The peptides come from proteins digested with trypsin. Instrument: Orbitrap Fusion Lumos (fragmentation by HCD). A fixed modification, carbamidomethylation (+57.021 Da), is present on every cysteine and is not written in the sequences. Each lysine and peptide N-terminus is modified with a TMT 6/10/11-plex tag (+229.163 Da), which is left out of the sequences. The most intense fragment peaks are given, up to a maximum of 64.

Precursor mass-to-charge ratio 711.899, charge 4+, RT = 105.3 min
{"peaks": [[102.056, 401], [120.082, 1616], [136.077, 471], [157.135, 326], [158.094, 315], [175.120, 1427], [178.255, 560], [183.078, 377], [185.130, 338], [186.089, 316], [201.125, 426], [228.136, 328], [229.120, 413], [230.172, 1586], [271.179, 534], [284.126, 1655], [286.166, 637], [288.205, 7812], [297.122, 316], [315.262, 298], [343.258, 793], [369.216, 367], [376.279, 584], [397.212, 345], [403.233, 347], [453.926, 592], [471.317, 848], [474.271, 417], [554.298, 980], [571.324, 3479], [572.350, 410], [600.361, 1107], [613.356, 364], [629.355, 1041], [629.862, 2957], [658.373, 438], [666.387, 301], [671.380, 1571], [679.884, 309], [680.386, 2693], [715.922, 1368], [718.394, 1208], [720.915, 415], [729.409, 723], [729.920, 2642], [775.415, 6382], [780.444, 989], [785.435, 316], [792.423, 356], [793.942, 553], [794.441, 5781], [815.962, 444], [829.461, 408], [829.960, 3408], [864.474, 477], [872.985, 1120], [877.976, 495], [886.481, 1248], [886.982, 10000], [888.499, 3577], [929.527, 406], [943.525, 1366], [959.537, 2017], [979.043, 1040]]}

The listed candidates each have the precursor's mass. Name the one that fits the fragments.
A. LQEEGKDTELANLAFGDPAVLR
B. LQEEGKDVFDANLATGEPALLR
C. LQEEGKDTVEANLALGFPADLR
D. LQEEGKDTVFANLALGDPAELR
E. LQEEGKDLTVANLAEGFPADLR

Choice C (LQEEGKDTVEANLALGFPADLR).

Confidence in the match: 99%
Interpreted peaks:
b12++	886.982
y2	288.205
y7	775.415
b10++	794.441
y8	888.499
y5	571.324
b11++	829.960
b7++	629.862
b8++	680.386
b9++	729.920
y9	959.537
internal PAD	284.126
Imm-F	120.082
intact tag	230.172
b8-H2O++	671.380
y1	175.120
b13++	943.525
y6	718.394
b3	600.361
y12++	629.355
b14++	979.043
y5-NH3	554.298
b2	471.317
b1	343.258
b4	729.409
y5++	286.166
y15++	793.942
y2-NH3	271.179
b12-H2O++	877.976
internal TV	201.125
y4	474.271
b9-H2O++	720.915
internal VE	229.120
b6++	572.350
Imm-E	102.056
y3	403.233
internal PADL	397.212
internal LA	185.130
internal NL	228.136
internal LA-CO	157.135
b10-H2O++	785.435
internal AN	186.089
y1-NH3	158.094
a1	315.262